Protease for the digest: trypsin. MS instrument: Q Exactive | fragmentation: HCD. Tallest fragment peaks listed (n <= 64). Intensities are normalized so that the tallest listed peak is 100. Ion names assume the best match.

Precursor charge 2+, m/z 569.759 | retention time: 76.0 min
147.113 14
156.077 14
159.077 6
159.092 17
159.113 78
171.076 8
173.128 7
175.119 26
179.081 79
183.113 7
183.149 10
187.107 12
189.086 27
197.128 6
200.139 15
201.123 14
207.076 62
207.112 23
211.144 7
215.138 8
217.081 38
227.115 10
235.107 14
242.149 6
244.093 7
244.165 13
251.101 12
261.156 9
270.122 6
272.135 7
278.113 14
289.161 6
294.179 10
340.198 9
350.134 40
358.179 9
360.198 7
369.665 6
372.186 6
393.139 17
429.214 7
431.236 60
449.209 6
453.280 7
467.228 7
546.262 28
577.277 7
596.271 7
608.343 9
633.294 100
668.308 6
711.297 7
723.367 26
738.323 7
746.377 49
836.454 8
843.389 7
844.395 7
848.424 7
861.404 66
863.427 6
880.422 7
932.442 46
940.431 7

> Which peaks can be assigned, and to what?
173.128	int. LS-CO
175.119	y_1
179.081	a_1
183.113	int. LS-H2O
201.123	int. LS
207.076	b_1
272.135	y_2-NH3
278.113	b_2
289.161	y_2
360.198	y_3
393.139	b_3
431.236	y_4
546.262	y_5
633.294	y_6
746.377	y_7
843.389	y_8-H2O
861.404	y_8
932.442	y_9

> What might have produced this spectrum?
(+43.01)-YADLSDAANR (prob. 0.85); else none of these (prob. 0.15)

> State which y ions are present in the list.
y1, y2, y3, y4, y5, y6, y7, y8 and y9.